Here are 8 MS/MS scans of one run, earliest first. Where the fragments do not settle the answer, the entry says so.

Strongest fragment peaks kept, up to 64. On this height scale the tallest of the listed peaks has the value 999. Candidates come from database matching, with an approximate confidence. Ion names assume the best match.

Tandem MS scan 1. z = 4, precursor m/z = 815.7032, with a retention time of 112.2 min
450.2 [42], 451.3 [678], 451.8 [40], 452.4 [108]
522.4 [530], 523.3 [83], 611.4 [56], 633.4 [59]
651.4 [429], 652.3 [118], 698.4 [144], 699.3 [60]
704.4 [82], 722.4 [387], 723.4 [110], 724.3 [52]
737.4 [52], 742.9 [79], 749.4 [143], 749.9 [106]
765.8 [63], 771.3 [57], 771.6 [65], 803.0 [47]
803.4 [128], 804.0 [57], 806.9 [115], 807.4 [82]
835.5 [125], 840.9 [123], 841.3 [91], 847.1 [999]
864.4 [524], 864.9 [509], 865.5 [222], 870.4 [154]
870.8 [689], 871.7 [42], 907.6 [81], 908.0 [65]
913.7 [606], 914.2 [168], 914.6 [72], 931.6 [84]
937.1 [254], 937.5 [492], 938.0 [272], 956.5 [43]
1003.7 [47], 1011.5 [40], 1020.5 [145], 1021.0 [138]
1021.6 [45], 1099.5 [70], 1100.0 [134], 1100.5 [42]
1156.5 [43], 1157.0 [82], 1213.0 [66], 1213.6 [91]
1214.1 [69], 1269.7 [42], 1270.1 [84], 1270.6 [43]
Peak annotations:
| m/z | ion |
|---|---|
| 451.3 | y1 |
| 522.4 | y2 |
| 651.4 | y3 |
| 722.4 | y4 |
| 835.5 | y5 |
| 737.4 | b4 |
| 749.4 | b8^2 |
| 806.9 | b9^2 |
| 864.4 | b10^2 |
| 956.5 | b12^2 |
| 1020.5 | b13^2 |
| 1100.0 | b15^2 |
| 1157.0 | b16^2 |
| 1213.6 | b17^2 |
| 1270.1 | b18^2 |
| 633.4 | y3-H2O |
| 704.4 | y4-H2O |
| 931.6 | y6-NH3 |
| 523.3 | y2 iso1 |
| 652.3 | y3 iso1 |
| 723.4 | y4 iso1 |
Ranking:
  [+304.2071]-N[+0.9840]GFIQSLK[+304.2071]DDPSQSANLLAEAK[+304.2071] [probable, 90%]

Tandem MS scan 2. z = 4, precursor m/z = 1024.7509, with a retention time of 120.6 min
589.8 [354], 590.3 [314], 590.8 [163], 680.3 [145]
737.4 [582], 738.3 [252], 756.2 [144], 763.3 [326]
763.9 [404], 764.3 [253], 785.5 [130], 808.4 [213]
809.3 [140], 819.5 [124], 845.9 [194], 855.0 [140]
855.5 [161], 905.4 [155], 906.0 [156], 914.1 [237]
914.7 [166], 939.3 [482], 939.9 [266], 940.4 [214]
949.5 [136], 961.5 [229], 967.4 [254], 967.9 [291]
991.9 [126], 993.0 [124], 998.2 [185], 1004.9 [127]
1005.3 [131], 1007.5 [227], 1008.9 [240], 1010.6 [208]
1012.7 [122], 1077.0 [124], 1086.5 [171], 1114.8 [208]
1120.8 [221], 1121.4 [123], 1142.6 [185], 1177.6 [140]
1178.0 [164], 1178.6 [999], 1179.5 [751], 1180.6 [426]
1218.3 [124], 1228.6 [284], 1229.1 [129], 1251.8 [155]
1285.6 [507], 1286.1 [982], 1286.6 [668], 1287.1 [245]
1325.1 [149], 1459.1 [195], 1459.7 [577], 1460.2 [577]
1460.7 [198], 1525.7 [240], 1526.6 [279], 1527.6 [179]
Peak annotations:
| m/z | ion |
|---|---|
| 680.3 | y5 |
| 737.4 | y6 |
| 808.4 | y7 |
| 1178.6 | y10 |
| 589.8 | y10^2 |
| 1525.7 | y13 |
| 763.3 | y13^2 |
| 590.3 | b3 |
| 855.0 | b14^2 |
| 905.4 | b15^2 |
| 1178.0 | b20^2 |
| 1228.6 | b21^2 |
| 1286.1 | b22^2 |
| 1459.7 | b25^2 |
| 738.3 | y6 iso1 |
| 809.3 | y7 iso1 |
| 1179.5 | y10 iso1 |
| 1526.6 | y13 iso1 |
Ranking:
  [+304.2071]-GVEHPLSGVQGETLTSWSLATDPSYPC[+57.0215]LAGPC[+57.0215]TFR via the M+1 peak [favoured, 70%]
  [+304.2071]-GVEHPLSGVQ[+0.9840]GETLTSWSLATDPSYPC[+57.0215]LAGPC[+57.0215]TFR [outside chance, 20%]
The 1 Da shift has two readings: isotope or deamidation.

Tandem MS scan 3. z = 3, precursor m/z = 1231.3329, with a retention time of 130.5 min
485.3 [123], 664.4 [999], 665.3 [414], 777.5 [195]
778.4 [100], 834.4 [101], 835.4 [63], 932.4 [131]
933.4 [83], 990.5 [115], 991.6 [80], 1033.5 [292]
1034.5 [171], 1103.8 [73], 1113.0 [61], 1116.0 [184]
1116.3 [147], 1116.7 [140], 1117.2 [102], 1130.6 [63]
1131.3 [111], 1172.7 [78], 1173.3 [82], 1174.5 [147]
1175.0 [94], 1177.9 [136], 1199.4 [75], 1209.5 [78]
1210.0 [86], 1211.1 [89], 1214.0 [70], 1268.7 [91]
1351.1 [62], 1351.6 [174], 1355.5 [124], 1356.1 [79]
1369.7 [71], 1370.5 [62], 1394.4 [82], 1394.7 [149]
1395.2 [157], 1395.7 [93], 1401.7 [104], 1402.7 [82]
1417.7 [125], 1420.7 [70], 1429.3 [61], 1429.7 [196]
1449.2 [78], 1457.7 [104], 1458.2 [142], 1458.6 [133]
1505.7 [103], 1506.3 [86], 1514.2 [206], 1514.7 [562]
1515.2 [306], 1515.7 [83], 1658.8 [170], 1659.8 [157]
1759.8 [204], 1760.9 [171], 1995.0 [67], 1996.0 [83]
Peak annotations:
| m/z | ion |
|---|---|
| 664.4 | y6 |
| 777.5 | y7 |
| 834.4 | y8 |
| 990.5 | y10 |
| 1515.2 | y33^2 |
| 932.4 | b6 |
| 1033.5 | b7 |
| 1130.6 | b8 |
| 1401.7 | b11 |
| 1458.6 | b12 |
| 1658.8 | b14 |
| 1759.8 | b15 |
| 1116.0 | b21^2 |
| 1351.6 | b26^2 |
| 1429.7 | b28^2 |
| 1458.2 | b29^2 |
| 1514.7 | b30^2 |
| 665.3 | y6 iso1 |
| 778.4 | y7 iso1 |
| 835.4 | y8 iso1 |
| 933.4 | b6 iso1 |
| 991.6 | y10 iso1 |
| 1034.5 | b7 iso1 |
| 1402.7 | b11 iso1 |
| 1659.8 | b14 iso1 |
| 1760.9 | b15 iso1 |
Ranking:
  [+304.2071]-LEDQAATPTGLGSLTPSAAGSTASLVGVGLPPPTPR via the M+1 peak [probable, 90%]

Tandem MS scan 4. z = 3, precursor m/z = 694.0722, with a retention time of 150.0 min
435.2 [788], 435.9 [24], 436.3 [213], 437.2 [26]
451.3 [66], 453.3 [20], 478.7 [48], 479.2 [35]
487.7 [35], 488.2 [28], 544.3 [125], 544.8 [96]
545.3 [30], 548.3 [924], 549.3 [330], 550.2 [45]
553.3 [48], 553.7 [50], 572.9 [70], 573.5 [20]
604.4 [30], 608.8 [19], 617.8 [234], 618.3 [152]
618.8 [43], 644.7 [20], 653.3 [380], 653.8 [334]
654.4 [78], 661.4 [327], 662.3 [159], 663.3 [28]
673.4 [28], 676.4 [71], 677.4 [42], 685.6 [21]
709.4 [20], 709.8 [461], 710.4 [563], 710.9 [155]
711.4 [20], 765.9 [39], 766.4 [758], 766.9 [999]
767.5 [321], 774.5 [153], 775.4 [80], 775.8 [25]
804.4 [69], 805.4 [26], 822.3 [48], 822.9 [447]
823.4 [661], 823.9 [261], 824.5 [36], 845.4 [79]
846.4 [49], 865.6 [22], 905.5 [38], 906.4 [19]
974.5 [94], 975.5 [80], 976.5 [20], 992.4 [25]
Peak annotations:
| m/z | ion |
|---|---|
| 435.2 | y3 |
| 548.3 | y4 |
| 661.4 | y5 |
| 774.5 | y6 |
| 845.4 | y7 |
| 974.5 | y8 |
| 604.4 | b3 |
| 804.4 | b5 |
| 905.5 | b6 |
| 553.3 | b8^2 |
| 617.8 | b9^2 |
| 653.3 | b10^2 |
| 710.4 | b11^2 |
| 766.9 | b12^2 |
| 823.4 | b13^2 |
| 544.3 | y9^2 or b8-H2O^2 |
| 549.3 | y4 iso1 |
| 662.3 | y5 iso1 |
| 775.4 | y6 iso1 |
| 805.4 | b5 iso1 |
| 846.4 | y7 iso1 |
| 906.4 | b6 iso1 |
Ranking:
  [+304.2071]-AVESITSLEAIIIPYR via the M+1 peak [secure, 99%]

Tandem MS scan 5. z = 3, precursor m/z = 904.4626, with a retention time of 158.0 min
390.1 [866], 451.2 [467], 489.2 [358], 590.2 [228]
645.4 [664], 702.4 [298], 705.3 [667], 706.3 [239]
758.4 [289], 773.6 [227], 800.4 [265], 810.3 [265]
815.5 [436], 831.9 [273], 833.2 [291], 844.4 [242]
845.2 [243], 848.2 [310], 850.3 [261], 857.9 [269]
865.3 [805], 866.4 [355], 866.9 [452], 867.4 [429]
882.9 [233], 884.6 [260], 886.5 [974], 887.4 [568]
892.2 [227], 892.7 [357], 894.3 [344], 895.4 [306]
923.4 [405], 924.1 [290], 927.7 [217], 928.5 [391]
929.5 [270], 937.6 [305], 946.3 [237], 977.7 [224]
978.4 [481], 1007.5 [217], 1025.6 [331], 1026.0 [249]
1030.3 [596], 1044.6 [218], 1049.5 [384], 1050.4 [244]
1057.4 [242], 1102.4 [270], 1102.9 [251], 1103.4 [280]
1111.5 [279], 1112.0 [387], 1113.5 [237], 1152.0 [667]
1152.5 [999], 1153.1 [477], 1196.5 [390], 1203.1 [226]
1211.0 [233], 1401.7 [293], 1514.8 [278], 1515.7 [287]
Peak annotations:
| m/z | ion |
|---|---|
| 390.1 | y3 |
| 489.2 | y4 |
| 590.2 | y5 |
| 705.3 | y6 |
| 865.3 | y7 |
| 978.4 | y8 |
| 1049.5 | y9 |
| 1196.5 | y10 |
| 892.2 | y15^2 |
| 645.4 | b3 |
| 702.4 | b4 |
| 815.5 | b5 |
| 928.5 | b6 |
| 1401.7 | b10 |
| 1514.8 | b11 |
| 831.9 | b12^2 |
| 866.9 | b13^2 |
| 923.4 | b14^2 |
| 1112.0 | b17^2 |
| 882.9 | y15-H2O^2 |
| 1025.6 | b7-H2O |
| 857.9 | b13-H2O^2 |
| 1102.4 | b17-H2O^2 |
| 1152.0 | b18-H2O^2 |
| 706.3 | y6 iso1 |
| 866.4 | y7 iso1 |
| 929.5 | b6 iso1 |
| 1050.4 | y9 iso1 |
| 1515.7 | b11 iso1 |
Ranking:
  [+304.2071]-NLLGLLDNDEIM[+15.9949]ALC[+57.0215]DTVTNR via the M+1 peak [secure, 98%]

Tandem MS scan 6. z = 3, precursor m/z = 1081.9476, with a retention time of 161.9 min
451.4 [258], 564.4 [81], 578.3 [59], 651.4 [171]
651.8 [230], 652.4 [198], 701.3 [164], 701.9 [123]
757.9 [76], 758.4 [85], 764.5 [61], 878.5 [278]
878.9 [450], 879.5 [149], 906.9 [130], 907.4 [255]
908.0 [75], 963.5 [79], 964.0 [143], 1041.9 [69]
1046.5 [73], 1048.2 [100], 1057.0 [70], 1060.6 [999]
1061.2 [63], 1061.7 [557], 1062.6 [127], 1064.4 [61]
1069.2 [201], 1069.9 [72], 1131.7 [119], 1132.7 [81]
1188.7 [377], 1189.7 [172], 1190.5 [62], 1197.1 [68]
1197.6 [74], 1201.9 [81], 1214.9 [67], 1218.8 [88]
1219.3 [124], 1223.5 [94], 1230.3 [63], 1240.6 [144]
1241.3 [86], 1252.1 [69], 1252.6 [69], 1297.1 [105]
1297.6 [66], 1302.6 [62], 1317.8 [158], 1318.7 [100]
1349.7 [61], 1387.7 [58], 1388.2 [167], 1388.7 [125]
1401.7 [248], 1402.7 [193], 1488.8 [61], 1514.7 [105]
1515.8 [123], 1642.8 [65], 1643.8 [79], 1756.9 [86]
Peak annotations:
| m/z | ion |
|---|---|
| 451.4 | y1 |
| 564.4 | y2 |
| 651.4 | y3 |
| 764.5 | y4 |
| 1060.6 | y7 |
| 1131.7 | y8 |
| 1188.7 | y9 |
| 1317.8 | y10 |
| 578.3 | b2 |
| 1046.5 | b6 |
| 1302.6 | b9 |
| 1401.7 | b10 |
| 1514.7 | b11 |
| 1642.8 | b12 |
| 878.9 | b13^2 |
| 907.4 | b14^2 |
| 964.0 | b15^2 |
| 1240.6 | b21^2 |
| 1297.1 | b22^2 |
| 1219.3 | y21-H2O^2 |
| 1387.7 | b24-H2O^2 |
| 1132.7 | y8 iso1 |
| 1189.7 | y9 iso1 |
| 1318.7 | y10 iso1 |
| 1402.7 | b10 iso1 |
| 1515.8 | b11 iso1 |
| 1643.8 | b12 iso1 |
Ranking:
  [+304.2071]-C[+57.0215]LPLEEGQAVLQLGIEGAPQALSIK[+304.2071] via the M+1 peak [probable, 85%]
  [+304.2071]-C[+57.0215]LPLEEGQAVLQ[+0.9840]LGIEGAPQALSIK[+304.2071] [outside chance, 5%]
The 1 Da shift has two readings: isotope or deamidation.

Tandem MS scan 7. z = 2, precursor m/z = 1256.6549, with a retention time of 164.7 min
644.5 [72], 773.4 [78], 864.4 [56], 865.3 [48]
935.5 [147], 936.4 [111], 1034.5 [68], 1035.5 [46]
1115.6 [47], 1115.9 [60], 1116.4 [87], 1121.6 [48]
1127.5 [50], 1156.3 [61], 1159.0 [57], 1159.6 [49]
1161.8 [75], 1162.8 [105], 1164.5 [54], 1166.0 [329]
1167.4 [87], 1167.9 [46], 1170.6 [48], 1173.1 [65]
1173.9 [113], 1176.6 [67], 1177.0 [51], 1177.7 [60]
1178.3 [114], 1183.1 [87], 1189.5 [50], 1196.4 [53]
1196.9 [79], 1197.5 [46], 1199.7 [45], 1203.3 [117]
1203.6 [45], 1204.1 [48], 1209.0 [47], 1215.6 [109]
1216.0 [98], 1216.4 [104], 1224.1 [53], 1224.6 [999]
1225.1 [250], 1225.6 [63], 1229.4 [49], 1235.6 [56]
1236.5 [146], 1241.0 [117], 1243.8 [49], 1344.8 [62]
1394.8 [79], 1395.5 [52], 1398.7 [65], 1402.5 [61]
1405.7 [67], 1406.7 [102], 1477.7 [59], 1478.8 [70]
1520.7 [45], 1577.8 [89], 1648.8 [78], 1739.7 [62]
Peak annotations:
| m/z | ion |
|---|---|
| 864.4 | y7 |
| 935.5 | y8 |
| 1034.5 | y9 |
| 1405.7 | y12 |
| 1520.7 | y13 |
| 644.5 | b3 |
| 773.4 | b4 |
| 1235.6 | b8 |
| 1477.7 | b10 |
| 936.4 | y8 iso1 |
| 1035.5 | y9 iso1 |
Ranking:
  [+304.2071]-LLLEAM[+15.9949]DELEVAFNNTNVR via the M+1 peak [probable, 90%]

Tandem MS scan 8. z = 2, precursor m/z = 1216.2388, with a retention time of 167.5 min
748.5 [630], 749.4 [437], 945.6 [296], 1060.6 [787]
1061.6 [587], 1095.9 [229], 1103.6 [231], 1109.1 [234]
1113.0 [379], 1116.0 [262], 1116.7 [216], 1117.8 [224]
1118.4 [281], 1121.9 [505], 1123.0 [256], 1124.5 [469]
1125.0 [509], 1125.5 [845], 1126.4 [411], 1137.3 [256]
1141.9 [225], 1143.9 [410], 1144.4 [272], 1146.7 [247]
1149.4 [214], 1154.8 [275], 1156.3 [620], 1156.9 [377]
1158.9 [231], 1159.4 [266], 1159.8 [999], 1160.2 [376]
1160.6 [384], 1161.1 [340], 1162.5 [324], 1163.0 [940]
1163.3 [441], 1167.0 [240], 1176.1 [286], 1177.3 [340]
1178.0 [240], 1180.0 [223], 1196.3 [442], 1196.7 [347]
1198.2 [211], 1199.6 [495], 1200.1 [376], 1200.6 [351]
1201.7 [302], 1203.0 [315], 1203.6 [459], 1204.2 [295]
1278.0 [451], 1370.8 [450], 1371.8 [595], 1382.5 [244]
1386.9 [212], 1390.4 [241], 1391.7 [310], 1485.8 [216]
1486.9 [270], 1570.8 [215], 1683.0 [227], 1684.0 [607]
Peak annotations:
| m/z | ion |
|---|---|
| 748.5 | y4 |
| 1103.6 | y7 |
| 1370.8 | y10 |
| 1485.8 | y11 |
| 945.6 | b6 |
| 1060.6 | b7 |
| 1683.0 | b13 |
| 1061.6 | b7 iso1 |
Ranking:
  [+304.2071]-LVSDIIDPVALEIPLSK[+304.2071] via the M+1 peak [uncertain, 45%]

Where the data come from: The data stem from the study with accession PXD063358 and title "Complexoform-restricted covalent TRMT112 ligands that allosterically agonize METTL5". The analysed material came from Homo sapiens. Ramos cells treated with competitors (50 µM, 3 h) then alkyne probes (10 µM, 1 h); lysate click-conjugated to biotin-azide, streptavidin-enriched, on-bead trypsin digest, TMT labelled, fractionated; C18 nanoLC, Orbitrap MS3-based TMT quantification. Conditions of this sample: strain: Ramos; material: cells; extract: streptavidin enrichment of probe-labelled proteins (protein-directed ABPP); method: TMT multiplex, MS3, Orbitrap; multiplexed conditions: DMSO or competitors FWG-1A, FWG-1B, FWG-2A, FWG-2B (50 µM, 3 h) followed by alkyne probes FWG-3A, FWG-3B, FWG-4A, FWG-4B (10 µM, 1 h); fraction: 08. For digestion, trypsin was used. Precursor fragmentation: CID. Low-resolution MS/MS; allow 0.5 m/z on fragment masses.